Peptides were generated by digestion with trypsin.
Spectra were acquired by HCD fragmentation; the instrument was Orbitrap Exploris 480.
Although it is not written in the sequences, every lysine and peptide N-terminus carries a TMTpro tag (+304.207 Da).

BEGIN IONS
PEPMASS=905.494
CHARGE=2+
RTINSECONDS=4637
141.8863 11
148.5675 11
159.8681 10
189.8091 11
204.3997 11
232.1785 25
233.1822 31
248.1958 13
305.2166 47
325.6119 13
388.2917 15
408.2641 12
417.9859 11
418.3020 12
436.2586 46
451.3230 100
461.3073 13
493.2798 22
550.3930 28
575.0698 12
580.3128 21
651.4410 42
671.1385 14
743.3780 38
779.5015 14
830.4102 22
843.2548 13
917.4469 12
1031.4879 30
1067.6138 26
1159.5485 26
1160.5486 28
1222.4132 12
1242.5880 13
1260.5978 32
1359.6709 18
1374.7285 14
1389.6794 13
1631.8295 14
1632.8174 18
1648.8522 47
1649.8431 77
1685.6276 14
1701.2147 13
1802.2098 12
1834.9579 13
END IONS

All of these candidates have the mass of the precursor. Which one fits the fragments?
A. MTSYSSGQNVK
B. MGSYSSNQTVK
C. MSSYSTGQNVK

Best fit: B
b and y ions matched to peaks: 6 for A, 16 for B and 6 for C.

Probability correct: 99%
Peaks accounted for: y1+ = 451.3230, tag ion = 305.2166, b1+ = 436.2586, y3+ = 651.4410, b4+ = 743.3780, b9+ = 1260.5978, b7+ = 1031.4879, b8+ isotope = 1160.5486, y2+ = 550.3930, b8+ = 1159.5485, y7+ = 1067.6138, b2+ = 493.2798, b5+ = 830.4102, b3+ = 580.3128, b10+ = 1359.6709, y10+ = 1374.7285, y4+ = 779.5015, b9-H2O+ = 1242.5880, a1+ = 408.2641, b6+ = 917.4469